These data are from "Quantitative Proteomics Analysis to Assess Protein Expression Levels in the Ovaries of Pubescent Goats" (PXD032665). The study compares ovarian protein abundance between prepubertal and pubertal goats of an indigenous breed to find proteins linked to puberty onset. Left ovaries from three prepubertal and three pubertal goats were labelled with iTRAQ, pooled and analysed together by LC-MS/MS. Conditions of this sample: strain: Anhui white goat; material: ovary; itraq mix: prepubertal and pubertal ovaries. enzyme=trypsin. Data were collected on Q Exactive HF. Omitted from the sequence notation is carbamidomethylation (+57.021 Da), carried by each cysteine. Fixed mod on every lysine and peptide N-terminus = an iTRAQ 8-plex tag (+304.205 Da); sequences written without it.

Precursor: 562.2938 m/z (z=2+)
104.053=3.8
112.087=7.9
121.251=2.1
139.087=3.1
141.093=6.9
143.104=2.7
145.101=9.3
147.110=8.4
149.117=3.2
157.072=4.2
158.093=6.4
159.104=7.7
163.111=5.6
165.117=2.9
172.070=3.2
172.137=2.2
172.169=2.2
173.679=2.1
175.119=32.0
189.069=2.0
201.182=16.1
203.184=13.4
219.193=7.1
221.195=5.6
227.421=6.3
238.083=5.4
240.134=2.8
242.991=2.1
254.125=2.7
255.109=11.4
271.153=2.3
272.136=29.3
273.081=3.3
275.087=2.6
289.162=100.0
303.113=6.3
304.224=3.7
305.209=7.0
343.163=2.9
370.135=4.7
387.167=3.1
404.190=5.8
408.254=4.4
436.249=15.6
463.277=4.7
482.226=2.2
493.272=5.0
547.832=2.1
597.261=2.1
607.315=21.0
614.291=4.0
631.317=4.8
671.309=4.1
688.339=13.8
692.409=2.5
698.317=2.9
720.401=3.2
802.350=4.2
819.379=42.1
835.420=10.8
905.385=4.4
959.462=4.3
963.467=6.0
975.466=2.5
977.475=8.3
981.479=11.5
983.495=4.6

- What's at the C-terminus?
  R, arginine.

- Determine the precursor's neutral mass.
  M = (m/z − 1.00728) × 2 = 1122.573 Da.

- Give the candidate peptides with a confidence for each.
  MGNLDNR
Estimated probability: 0.99
Could also be: none close

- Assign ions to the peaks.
  104.053 -> imm M, 112.087 -> imm R-NH3, 158.093 -> y1-NH3, 172.070 -> internal GN, 175.119 -> y1, 271.153 -> y2-H2O, 272.136 -> y2-NH3, 289.162 -> y2, 343.163 -> internal NLD, 387.167 -> y3-NH3, 404.190 -> y3, 408.254 -> a1, 436.249 -> b1, 493.272 -> b2, 607.315 -> b3, 614.291 -> y5-NH3, 631.317 -> y5, 671.309 -> y6-NH3, 688.339 -> y6, 692.409 -> a4, 720.401 -> b4, 835.420 -> b5

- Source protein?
  ATP binding cassette subfamily D member 3 (ABCD3, A0A452FTD1), residues 178 to 184 (other genes whose proteins hold it: 6).

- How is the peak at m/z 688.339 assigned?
  For m/z 688.339, the assignment is y6: the last 6 residues (GNLDNR), charge 1+.